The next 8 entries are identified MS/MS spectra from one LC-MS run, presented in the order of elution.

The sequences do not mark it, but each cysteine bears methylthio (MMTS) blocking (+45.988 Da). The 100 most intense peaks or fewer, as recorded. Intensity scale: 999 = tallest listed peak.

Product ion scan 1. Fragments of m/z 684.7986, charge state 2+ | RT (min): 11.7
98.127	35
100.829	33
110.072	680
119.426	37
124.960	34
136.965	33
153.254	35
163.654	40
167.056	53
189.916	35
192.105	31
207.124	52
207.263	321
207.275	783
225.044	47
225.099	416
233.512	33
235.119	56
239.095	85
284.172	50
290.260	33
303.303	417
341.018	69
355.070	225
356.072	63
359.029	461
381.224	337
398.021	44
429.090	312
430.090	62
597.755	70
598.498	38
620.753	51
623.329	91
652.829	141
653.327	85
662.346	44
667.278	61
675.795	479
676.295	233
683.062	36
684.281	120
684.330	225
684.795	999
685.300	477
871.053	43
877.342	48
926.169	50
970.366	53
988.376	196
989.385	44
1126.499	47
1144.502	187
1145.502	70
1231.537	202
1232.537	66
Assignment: HSYENDGGQPHK
Estimated confidence: 90%
Fragment matches: 284.17 (y2); 381.22 (y3); 623.33 (y6); 1144.50 (y10); 1231.54 (y11); 225.10 (b2); 988.38 (b9); 1126.50 (y10-18); 970.37 (b9-18); 675.80 (precursor-18(2+)); 207.12 (int PH-28); 235.12 (int PH); 110.07 (imm. H); 676.30 (precursor-18(2+) isotope); 989.39 (b9 isotope); 1145.50 (y10 isotope); 1232.54 (y11 isotope)

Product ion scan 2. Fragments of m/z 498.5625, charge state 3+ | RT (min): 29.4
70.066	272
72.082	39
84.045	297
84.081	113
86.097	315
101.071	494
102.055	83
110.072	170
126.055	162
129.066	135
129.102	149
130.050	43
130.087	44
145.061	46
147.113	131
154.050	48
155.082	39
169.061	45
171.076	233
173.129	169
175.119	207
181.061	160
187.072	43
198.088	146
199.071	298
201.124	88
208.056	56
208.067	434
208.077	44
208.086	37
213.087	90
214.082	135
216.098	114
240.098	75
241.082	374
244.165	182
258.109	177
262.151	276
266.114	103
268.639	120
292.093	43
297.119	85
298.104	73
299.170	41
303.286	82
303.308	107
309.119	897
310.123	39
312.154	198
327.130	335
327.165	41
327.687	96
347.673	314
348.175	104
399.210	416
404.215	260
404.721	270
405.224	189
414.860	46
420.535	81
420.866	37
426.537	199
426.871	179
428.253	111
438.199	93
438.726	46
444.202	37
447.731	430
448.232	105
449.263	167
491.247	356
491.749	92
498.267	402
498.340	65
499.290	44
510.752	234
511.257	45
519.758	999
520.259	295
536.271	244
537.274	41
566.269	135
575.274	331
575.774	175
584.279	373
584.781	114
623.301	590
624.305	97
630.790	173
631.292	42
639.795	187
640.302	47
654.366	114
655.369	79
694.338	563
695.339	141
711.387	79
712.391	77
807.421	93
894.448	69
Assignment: (-17.03)-QSQEGSSLASHHSR
Estimated confidence: 99%
Fragment matches: 175.12 (y1); 262.15 (y2); 399.21 (y3); 536.27 (y4); 268.64 (y4(2+)); 623.30 (y5); 312.15 (y5(2+)); 694.34 (y6); 347.67 (y6(2+)); 807.42 (y7); 404.22 (y7(2+)); 894.45 (y8); 447.73 (y8(2+)); 491.25 (y9(2+)); 519.76 (y10(2+)); 584.28 (y11(2+)); 199.07 (b2); 327.13 (b3); 438.73 (y8-18(2+)); 510.75 (y10-18(2+)); 575.27 (y11-18(2+)); 639.80 (y12-17(2+)); 181.06 (b2-18); 309.12 (b3-18); 84.05 (a1); 171.08 (a2); 145.06 (int GS); 169.06 (int EG-18); 173.13 (int SL-28); 187.07 (int EG); 198.09 (int SQ-18); 201.12 (int SL); 216.10 (int SQ); 240.10 (int QE-18); 258.11 (int QE); 86.10 (imm. L/I); 101.07 (imm. Q); 102.06 (imm. E); 110.07 (imm. H); 310.12 (b3-18 isotope); 348.18 (y6(2+) isotope); 404.72 (y7(2+) isotope); 405.22 (y7(2+) 2nd isotope); 448.23 (y8(2+) isotope); 491.75 (y9(2+) isotope); 511.26 (y10-18(2+) isotope); 520.26 (y10(2+) isotope); 537.27 (y4 isotope); 575.77 (y11-18(2+) isotope); 584.78 (y11(2+) isotope); 624.31 (y5 isotope); 640.30 (y12-17(2+) isotope); 695.34 (y6 isotope)

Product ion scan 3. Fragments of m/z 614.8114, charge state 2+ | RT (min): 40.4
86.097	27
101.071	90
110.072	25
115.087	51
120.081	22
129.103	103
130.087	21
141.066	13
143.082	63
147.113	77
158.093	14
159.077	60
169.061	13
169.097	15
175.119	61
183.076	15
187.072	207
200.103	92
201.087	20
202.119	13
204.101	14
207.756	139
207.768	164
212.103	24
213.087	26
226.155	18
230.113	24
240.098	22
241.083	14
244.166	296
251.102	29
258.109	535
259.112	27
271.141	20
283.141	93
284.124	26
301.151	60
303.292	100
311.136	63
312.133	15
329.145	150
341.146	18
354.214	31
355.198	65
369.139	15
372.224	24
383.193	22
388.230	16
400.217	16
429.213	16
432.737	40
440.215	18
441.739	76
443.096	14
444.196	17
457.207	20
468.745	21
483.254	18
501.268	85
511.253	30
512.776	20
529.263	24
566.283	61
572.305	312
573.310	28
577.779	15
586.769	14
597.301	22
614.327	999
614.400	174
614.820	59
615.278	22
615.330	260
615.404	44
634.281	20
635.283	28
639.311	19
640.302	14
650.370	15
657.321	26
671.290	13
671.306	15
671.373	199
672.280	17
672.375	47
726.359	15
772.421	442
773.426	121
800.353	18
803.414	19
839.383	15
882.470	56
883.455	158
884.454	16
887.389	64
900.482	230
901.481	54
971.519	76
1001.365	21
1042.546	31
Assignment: ADAAQTVAEQPK
Estimated confidence: 99%
Fragment matches: 147.11 (y1); 244.17 (y2); 372.22 (y3); 501.27 (y4); 572.31 (y5); 671.37 (y6); 772.42 (y7); 900.48 (y8); 971.52 (y9); 1042.55 (y10); 187.07 (b2); 258.11 (b3); 329.15 (b4); 457.21 (b5); 657.32 (b7); 129.10 (y1-18); 130.09 (y1-17); 226.16 (y2-18); 354.21 (y3-18); 355.20 (y3-17); 483.25 (y4-18); 882.47 (y8-18); 883.46 (y8-17); 441.74 (y8-18(2+)); 512.78 (y10-18(2+)); 169.06 (b2-18); 240.10 (b3-18); 311.14 (b4-18); 639.31 (b7-18); 839.38 (b9-18); 159.08 (a2); 230.11 (a3); 301.15 (a4); 115.09 (int AA-28); 143.08 (int AA); 183.08 (int AE-18); 200.10 (int AQ); 201.09 (int AE); 271.14 (int AAQ); 400.22 (int AQTV); 101.07 (imm. Q); 259.11 (b3 isotope); 573.31 (y5 isotope); 672.38 (y6 isotope); 773.43 (y7 isotope); 884.45 (y8-17 isotope); 901.48 (y8 isotope)

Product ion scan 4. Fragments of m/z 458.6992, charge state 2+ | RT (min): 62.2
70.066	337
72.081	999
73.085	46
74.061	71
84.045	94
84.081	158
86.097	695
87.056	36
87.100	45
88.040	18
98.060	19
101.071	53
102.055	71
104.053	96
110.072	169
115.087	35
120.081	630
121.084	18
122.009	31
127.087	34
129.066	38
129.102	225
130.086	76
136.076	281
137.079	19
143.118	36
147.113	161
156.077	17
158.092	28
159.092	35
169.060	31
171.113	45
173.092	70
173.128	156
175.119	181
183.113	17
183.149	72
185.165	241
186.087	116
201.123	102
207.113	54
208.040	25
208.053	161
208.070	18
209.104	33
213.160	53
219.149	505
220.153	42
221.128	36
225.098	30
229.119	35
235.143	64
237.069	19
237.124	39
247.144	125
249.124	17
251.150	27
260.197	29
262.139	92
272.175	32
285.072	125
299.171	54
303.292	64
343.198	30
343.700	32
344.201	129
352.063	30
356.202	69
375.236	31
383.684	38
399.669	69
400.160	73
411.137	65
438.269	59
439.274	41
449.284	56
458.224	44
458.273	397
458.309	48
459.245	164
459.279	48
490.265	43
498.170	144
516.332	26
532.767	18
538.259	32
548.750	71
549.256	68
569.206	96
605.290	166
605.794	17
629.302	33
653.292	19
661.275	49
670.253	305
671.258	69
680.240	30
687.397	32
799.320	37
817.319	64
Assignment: VFTASCDK
Estimated confidence: 99%
Fragment matches: 147.11 (y1); 262.14 (y2); 411.14 (y3); 498.17 (y4); 569.21 (y5); 670.25 (y6); 817.32 (y7); 247.14 (b2); 129.10 (y1-18); 130.09 (y1-17); 400.16 (y7-18(2+)); 219.15 (a2); 352.06 (int SCD); 72.08 (imm. V); 74.06 (imm. T); 84.08 (imm. K-17); 88.04 (imm. D); 120.08 (imm. F); 73.09 (imm. V isotope); 121.08 (imm. F isotope); 220.15 (a2 isotope); 671.26 (y6 isotope)

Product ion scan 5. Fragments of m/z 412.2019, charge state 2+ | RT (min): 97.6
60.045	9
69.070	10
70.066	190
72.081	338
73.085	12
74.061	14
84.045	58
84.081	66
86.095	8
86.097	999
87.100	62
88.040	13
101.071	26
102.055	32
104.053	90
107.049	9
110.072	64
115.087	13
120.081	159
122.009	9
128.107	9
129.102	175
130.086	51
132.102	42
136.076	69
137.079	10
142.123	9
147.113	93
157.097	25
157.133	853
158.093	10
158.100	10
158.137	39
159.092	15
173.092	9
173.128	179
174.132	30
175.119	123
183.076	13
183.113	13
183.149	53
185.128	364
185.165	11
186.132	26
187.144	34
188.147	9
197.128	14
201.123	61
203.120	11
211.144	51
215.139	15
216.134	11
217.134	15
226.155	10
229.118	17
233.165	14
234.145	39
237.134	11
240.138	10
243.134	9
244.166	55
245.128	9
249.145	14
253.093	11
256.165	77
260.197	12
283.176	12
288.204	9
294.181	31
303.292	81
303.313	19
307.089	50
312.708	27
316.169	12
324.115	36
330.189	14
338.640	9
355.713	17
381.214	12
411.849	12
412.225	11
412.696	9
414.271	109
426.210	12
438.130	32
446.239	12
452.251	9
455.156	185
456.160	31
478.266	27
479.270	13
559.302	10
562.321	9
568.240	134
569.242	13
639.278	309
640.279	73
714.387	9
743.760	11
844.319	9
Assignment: ALAIMCR
Estimated confidence: 98%
Fragment matches: 175.12 (y1); 324.12 (y2); 455.16 (y3); 568.24 (y4); 639.28 (y5); 185.13 (b2); 256.17 (b3); 158.09 (y1-17); 307.09 (y2-17); 438.13 (y3-17); 157.13 (a2); 316.17 (int AIM); 86.10 (imm. L/I); 104.05 (imm. M); 87.10 (imm. L/I isotope); 158.14 (a2 isotope); 186.13 (b2 isotope); 456.16 (y3 isotope); 569.24 (y4 isotope); 640.28 (y5 isotope)

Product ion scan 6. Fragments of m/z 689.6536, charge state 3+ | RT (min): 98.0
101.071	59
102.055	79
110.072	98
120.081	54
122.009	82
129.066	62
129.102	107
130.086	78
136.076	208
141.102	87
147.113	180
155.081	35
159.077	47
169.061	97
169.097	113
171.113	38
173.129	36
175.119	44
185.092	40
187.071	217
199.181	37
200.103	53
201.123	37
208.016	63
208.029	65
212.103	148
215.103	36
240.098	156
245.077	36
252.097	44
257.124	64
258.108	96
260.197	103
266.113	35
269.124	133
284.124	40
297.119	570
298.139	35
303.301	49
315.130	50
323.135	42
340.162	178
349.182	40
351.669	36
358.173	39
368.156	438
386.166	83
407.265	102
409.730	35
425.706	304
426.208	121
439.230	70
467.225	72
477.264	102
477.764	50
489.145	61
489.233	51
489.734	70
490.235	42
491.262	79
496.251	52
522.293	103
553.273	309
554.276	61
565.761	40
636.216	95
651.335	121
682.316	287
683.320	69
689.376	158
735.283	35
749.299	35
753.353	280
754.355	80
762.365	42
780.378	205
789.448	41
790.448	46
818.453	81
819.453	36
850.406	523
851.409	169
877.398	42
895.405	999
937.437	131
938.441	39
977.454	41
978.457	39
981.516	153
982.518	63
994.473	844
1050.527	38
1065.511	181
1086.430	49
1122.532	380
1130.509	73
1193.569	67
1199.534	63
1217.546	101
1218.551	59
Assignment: KPLHLDGGYCSPAEGFSSR
Estimated confidence: 99%
Fragment matches: 175.12 (y1); 349.18 (y3); 496.25 (y4); 553.27 (y5); 682.32 (y6); 753.35 (y7); 850.41 (y8); 425.71 (y8(2+)); 937.44 (y9); 1086.43 (y10); 818.45 (b8); 409.73 (b8(2+)); 981.52 (b9); 491.26 (b9(2+)); 1130.51 (b10); 565.76 (b10(2+)); 1217.55 (b11); 1199.53 (b11-18); 298.14 (int PAE); 102.06 (imm. E); 110.07 (imm. H); 120.08 (imm. F); 136.08 (imm. Y); 426.21 (y8(2+) isotope); 554.28 (y5 isotope); 683.32 (y6 isotope); 754.36 (y7 isotope); 819.45 (b8 isotope); 851.41 (y8 isotope); 938.44 (y9 isotope); 982.52 (b9 isotope); 1218.55 (b11 isotope)
Likely also present: EGAGAVDEEDFIK (2+), giving 147.11 (y1); 187.07 (b2); 258.11 (b3); 260.20 (y2); 315.13 (b4); 386.17 (b5); 407.27 (y3); 522.29 (y4); 651.34 (y5); 780.38 (y6); 895.41 (y7); 994.47 (y8); 1065.51 (y9); 1122.53 (y10); 1193.57 (y11)

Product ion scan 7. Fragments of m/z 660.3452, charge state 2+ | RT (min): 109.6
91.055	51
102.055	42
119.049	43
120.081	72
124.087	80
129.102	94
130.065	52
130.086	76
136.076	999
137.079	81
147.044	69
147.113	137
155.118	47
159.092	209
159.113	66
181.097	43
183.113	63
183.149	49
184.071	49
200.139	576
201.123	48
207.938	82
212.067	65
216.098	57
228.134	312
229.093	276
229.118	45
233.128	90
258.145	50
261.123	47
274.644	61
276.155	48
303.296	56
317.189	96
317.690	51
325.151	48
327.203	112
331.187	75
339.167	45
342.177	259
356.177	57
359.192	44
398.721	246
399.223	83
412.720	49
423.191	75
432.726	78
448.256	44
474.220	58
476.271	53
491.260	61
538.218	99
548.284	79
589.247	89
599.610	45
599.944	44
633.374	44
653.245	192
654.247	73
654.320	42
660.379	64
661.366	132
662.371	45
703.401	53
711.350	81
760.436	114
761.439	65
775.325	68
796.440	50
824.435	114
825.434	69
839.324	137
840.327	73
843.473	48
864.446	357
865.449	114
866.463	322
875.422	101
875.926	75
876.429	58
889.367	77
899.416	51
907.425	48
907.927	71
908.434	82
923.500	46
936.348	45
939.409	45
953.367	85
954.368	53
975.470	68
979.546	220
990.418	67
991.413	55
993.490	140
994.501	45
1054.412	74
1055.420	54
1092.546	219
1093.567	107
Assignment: NIVEPTSGDLFK
Estimated confidence: 99%
Fragment matches: 147.11 (y1); 864.45 (y8); 432.73 (y8(2+)); 993.49 (y9); 228.13 (b2); 327.20 (b3); 129.10 (y1-18); 130.09 (y1-17); 975.47 (y9-18); 200.14 (a2); 102.06 (imm. E); 120.08 (imm. F); 865.45 (y8 isotope); 994.50 (y9 isotope)
Likely also present: YPIEHGIITNWDDM(+15.99)EK (3+), giving 261.12 (b2); 276.16 (y2); 423.19 (y3); 538.22 (y4); 653.25 (y5); 839.32 (y6); 923.50 (b8); 953.37 (y7); 1054.41 (y8)

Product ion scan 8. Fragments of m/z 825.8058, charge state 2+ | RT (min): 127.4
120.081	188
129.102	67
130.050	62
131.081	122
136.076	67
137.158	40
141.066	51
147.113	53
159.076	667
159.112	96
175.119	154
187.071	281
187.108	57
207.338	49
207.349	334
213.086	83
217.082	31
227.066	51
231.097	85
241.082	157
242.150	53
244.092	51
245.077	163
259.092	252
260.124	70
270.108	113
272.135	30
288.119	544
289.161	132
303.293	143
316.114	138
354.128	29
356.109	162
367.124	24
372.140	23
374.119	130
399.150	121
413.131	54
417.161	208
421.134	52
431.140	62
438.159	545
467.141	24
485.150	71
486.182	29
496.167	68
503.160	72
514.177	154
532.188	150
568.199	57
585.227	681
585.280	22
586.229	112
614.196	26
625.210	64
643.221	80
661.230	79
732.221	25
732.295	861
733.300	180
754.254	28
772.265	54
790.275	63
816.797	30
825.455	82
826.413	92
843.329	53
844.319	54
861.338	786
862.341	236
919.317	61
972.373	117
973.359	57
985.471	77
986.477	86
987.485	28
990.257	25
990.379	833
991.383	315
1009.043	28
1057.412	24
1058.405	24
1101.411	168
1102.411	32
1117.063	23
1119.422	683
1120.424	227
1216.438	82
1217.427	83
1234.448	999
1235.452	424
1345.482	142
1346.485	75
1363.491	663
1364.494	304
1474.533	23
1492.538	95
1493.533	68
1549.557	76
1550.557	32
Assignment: TGEEDEEEFFCNR
Estimated confidence: 99%
Fragment matches: 175.12 (y1); 289.16 (y2); 438.16 (y3); 585.23 (y4); 732.30 (y5); 861.34 (y6); 990.38 (y7); 1119.42 (y8); 1234.45 (y9); 1363.49 (y10); 1492.54 (y11); 1549.56 (y12); 159.08 (b2); 288.12 (b3); 417.16 (b4); 532.19 (b5); 661.23 (b6); 790.28 (b7); 919.32 (b8); 272.14 (y2-17); 421.13 (y3-17); 568.20 (y4-17); 843.33 (y6-18); 844.32 (y6-17); 972.37 (y7-18); 973.36 (y7-17); 1101.41 (y8-18); 1216.44 (y9-18); 1217.43 (y9-17); 1345.48 (y10-18); 1474.53 (y11-18); 141.07 (b2-18); 270.11 (b3-18); 399.15 (b4-18); 514.18 (b5-18); 643.22 (b6-18); 772.27 (b7-18); 131.08 (a2); 260.12 (a3); 816.80 (precursor-18(2+)); 187.07 (int GE); 217.08 (int ED-28); 227.07 (int ED-18); 231.10 (int EE-28); 241.08 (int EE-18); 245.08 (int ED); 259.09 (int EE); 316.11 (int GEE); 356.11 (int EED-18); 374.12 (int EED); 431.14 (int GEED); 503.16 (int EEDE); 120.08 (imm. F); 586.23 (y4 isotope); 733.30 (y5 isotope); 862.34 (y6 isotope); 991.38 (y7 isotope); 1102.41 (y8-18 isotope); 1120.42 (y8 isotope); 1235.45 (y9 isotope); 1346.49 (y10-18 isotope); 1364.49 (y10 isotope); 1493.53 (y11 isotope); 1550.56 (y12 isotope)

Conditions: The sample under study is from Mus musculus. Anti-FLAG M2 co-immunoprecipitation from nuclear extracts of Tbl1x-3xFlag trophoblast stem cells; on-bead trypsin/LysC digestion; nano RSLC coupled to Orbitrap Fusion Lumos or Q Exactive HF. Proteins were subjected to digestion with trypsin. Which fragmentation method? HCD.